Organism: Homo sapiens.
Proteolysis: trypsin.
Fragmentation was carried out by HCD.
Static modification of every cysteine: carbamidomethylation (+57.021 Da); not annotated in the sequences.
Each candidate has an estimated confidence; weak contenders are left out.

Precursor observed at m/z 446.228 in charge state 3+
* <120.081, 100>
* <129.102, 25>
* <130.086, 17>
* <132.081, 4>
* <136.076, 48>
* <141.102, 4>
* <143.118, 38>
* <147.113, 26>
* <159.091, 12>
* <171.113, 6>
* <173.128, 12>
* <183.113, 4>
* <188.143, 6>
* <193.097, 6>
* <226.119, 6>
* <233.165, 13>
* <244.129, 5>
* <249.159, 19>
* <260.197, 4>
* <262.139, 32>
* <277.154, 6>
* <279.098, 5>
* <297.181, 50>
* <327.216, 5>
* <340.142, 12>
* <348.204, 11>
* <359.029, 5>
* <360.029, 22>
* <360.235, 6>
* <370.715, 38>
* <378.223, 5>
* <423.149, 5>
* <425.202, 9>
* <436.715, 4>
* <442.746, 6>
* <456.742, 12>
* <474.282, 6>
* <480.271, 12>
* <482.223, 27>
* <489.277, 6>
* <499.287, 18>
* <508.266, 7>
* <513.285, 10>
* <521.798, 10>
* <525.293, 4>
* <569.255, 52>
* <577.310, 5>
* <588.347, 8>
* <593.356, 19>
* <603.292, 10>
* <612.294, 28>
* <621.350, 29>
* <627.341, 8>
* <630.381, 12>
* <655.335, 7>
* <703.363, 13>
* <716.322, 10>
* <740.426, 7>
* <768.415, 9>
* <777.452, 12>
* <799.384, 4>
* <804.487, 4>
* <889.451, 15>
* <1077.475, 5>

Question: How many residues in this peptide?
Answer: Length: 11 residues.

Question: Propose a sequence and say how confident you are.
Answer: LGRFFFSGYDK (firm)

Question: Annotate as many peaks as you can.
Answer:
120.081 → imm. F
129.102 → y1-H2O
130.086 → y1-NH3
136.076 → imm. Y
143.118 → a2
147.113 → y1
171.113 → b2
244.129 → y2-H2O
262.139 → y2
279.098 → int YD
327.216 → b3
423.149 → int SGYD
425.202 → y3
456.742 → b8^2+
474.282 → b4
482.223 → y4
508.266 → int GRFF
569.255 → y5
593.356 → a5
603.292 → y10-H2O^2+
612.294 → y10^2+
621.350 → b5
716.322 → y6
740.426 → a6
768.415 → b6

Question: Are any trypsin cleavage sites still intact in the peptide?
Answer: 1, after R3.

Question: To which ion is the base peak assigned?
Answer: Peak m/z 120.081 -> imm. F: the immonium ion of phenylalanine.

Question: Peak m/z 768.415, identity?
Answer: The peak at m/z 768.415 is b6: the first 6 residues (LGRFFF), charge 1+.

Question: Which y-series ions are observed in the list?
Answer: y1, y2, y3, y4, y5, y6 and y10.